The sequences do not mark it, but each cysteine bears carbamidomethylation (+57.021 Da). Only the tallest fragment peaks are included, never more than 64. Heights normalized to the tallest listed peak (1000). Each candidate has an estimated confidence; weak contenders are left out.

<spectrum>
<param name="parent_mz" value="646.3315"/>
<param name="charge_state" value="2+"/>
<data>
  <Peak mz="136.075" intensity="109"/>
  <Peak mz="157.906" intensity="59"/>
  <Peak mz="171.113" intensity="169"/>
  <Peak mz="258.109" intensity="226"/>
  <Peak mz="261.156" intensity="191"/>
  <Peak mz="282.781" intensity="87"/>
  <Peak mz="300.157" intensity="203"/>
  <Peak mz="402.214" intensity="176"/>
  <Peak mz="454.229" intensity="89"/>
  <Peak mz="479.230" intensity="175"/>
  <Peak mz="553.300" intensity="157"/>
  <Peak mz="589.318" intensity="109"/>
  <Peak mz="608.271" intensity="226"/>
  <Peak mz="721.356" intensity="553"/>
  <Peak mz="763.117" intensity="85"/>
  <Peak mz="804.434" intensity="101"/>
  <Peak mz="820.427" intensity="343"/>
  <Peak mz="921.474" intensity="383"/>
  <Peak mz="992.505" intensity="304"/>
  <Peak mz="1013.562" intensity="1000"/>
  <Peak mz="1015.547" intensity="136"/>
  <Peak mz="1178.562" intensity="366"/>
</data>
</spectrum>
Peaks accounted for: [(261.156, "y2 +NK"), (479.230, "y4 +SM"), (608.271, "y5 +E"), (721.356, "y6 +L"), (820.427, "y7 +V"), (921.474, "y8 +T"), (992.505, "y9 +A"), (1178.562, "y11 +GE"), (171.113, "b2 +LG"), (300.157, "b3 +E"), (454.229, "b5-H2O"), (553.300, "b6-H2O"), (258.109, "internal-GEA")]
Best candidate: LGEATVLESMNK - 99%
Chemical formula: C54H94N14O20S
Calculated monoisotopic mass: 1290.6490 Da
Precursor mass error: -0.4 ppm
Cleavages seen: 9 of 11
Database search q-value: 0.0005
Protein's organism: Drosophila melanogaster
Residues whose order the peaks leave open: S9-M10, N11-K12

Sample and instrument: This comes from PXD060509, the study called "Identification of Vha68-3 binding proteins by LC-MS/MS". Taxonomy: Drosophila melanogaster. Recorded for this sample: strain: S2 cell line; material: cells; extract: anti-HA immunoprecipitate, in-gel digest. The protease used was trypsin. Instrument used: Orbitrap Fusion Lumos. Peaks come from MaxQuant's processed lists, in which most multiply charged fragments are given as 1+.